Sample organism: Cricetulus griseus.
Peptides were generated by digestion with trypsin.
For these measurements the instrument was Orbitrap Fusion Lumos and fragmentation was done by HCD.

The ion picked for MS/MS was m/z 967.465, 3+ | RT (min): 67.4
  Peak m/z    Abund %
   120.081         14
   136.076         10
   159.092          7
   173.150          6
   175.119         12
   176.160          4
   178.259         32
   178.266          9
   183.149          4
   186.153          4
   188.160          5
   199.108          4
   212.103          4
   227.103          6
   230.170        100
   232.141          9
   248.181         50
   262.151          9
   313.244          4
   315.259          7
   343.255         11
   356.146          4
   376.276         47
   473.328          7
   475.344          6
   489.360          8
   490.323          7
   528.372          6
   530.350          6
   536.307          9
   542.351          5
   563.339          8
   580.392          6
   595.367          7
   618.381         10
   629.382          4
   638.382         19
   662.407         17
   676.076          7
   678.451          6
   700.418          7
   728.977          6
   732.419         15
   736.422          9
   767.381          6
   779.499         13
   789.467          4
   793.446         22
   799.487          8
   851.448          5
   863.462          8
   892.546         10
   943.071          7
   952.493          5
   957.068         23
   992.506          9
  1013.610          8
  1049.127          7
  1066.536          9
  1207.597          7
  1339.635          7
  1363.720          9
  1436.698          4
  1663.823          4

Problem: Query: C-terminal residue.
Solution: K, lysine.

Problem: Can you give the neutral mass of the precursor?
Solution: Using (m/z − 1.00728) × 3, the mass is 2899.373 Da.

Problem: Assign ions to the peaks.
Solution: 120.081 immonium F | 159.092 immonium W | 230.170 tag ion | 315.259 a1 | 343.255 b1 | 376.276 y1 | 490.323 b2 | 536.307 y2 | 618.381 b3 | 732.419 b4 | 736.422 y4 | 767.381 y11++ | 851.448 y5 | 863.462 b5 | 952.493 y6 | 992.506 b6 | 1066.536 y7 | 1207.597 b8 | 1339.635 y9 | 1436.698 y10

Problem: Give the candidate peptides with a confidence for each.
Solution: (tmt)-LFQNMETNC(cam)PPSWNTDSLC(cam)K(tmt)
Certainty: very strong, 99%
Next best: nothing close